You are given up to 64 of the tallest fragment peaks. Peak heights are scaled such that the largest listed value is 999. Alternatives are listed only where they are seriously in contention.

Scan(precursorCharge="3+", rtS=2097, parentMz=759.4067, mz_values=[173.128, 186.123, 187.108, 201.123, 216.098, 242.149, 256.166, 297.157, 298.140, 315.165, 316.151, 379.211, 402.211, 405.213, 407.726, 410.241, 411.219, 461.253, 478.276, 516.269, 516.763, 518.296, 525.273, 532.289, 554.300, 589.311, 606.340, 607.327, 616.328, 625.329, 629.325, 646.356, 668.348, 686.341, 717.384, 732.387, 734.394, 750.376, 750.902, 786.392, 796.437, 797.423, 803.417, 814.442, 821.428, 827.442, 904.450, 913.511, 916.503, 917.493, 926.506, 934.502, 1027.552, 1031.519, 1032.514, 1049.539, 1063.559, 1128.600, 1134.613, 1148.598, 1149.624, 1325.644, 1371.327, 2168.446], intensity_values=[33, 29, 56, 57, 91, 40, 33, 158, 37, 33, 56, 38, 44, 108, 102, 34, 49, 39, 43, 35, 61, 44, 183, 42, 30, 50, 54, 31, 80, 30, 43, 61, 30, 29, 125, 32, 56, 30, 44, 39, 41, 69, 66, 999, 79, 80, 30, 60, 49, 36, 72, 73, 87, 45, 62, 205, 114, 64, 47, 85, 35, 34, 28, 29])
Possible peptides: {"QLHVQQSIDVTNVPAQISGNK": 0.99}
Mods: none; Matched intensity: 83%; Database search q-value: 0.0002; Source protein: Phosphohexomutase (manA, B0MJ17); Residues: 206-226; Stretches of unproven order: Q1-L2, S18-K21
Assigned peaks: 173.128 (internal SI-CO), 201.123 (internal SI), 216.098 (internal QS), 242.149 (b2+), 297.157 (internal PAQ), 298.140 (internal SID-H2O), 315.165 (y6-NH3++), 316.151 (internal SID), 379.211 (b3+), 402.211 (b7-H2O++), 405.213 (y4+), 407.726 (y8++), 410.241 (internal PAQI), 411.219 (b7++), 461.253 (b4-NH3+), 478.276 (b4+), 516.269 (b9-H2O++), 516.763 (b9-NH3++), 518.296 (y5+), 525.273 (b9++), 589.311 (b5-NH3+), 606.340 (b5+), 616.328 (b11-H2O++), 625.329 (b11++), 629.325 (y6-NH3+), 646.356 (y6+), 717.384 (y7+), 734.394 (b6+), 796.437 (y8-H2O+), 797.423 (y8-NH3+), 803.417 (b7-H2O+), 814.442 (y8+), 821.428 (b7+), 827.442 (y16-NH3++), 913.511 (y9+), 916.503 (b8-H2O+), 917.493 (b8-NH3+), 934.502 (b8+), 1027.552 (y10+), 1031.519 (b9-H2O+), 1032.514 (b9-NH3+), 1049.539 (b9+), 1128.600 (y11+), 1148.598 (b10+), 1325.644 (y13-NH3+)

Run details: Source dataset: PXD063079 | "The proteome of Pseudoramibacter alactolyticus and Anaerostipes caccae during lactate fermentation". The study covers Anaerostipes caccae and Pseudoramibacter alactolyticus. Proteomics of the chain-elongating bacteria Pseudoramibacter alactolyticus and Anaerostipes caccae grown on lactate with added acetate. For P. alactolyticus, the effect of leaving out acetate on the soluble proteome was also tested by comparing cultures grown on lactate with and without acetate. Experimental condition: material: cells; time: mid-exponential phase. Digested with trypsin. How were the spectra acquired? On Q Exactive, using HCD.